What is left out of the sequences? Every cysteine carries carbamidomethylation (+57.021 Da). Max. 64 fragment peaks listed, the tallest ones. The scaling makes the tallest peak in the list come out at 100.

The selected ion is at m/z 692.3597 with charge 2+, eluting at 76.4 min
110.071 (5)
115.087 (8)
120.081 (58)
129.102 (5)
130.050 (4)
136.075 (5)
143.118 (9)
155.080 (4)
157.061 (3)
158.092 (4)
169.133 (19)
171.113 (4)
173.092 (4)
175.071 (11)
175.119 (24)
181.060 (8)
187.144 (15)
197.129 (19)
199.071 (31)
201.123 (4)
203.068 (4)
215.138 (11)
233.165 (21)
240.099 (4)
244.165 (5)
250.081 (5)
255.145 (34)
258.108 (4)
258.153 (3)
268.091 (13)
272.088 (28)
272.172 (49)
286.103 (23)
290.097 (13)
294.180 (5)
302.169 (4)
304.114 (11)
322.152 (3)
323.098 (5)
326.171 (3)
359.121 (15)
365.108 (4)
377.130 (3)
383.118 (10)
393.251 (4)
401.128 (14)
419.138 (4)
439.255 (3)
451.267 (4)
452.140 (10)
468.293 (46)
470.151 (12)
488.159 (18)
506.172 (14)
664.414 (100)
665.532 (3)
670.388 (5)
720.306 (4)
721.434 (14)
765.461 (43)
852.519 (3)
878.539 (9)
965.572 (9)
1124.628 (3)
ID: (ac)-SSSDSLTPVPVPR - 0.99
Chemical formula: C59H98N16O22
Monoisotopic mass: 1382.7042 Da
Error: +0.5 ppm
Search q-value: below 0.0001
Observed mass: 1382.705 Da
Residues whose order the peaks leave open: P8-V9, P10-V11
Peak identities: y6 = 664.414, y2 = 272.172, y4 = 468.293, y7 = 765.461, y2-17 = 255.145, b2-18 = 199.071, internal-SSD-18 = 272.088, y1 = 175.119, b3-18 = 286.103, internal-PV-28 = 169.133, internal-PV = 197.129, b5-18 = 488.159, internal-LT-28 = 187.144, b5 = 506.172, b4-18 = 401.128, internal-SSD = 290.097, internal-LT = 215.138, b3 = 304.114, internal-SS = 175.071, y9 = 965.572, y8 = 878.539, internal-PVP = 294.180, b1 = 130.050, b4 = 419.138, internal-SLT = 302.169, internal-SL = 201.123, y4-17 = 451.267, internal-PVPV = 393.251, y1-17 = 158.092, internal-SD = 203.068, b7 = 720.306, internal-SSDS = 377.130, internal-SS-18 = 157.061

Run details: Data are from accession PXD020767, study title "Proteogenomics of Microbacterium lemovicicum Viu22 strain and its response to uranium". The sample was prepared from Microbacterium sp. LEw-1055. Conditions of this sample: strain: Viu22. The digestion used trypsin. The mass spectrometer used for acquisition was Q Exactive HF.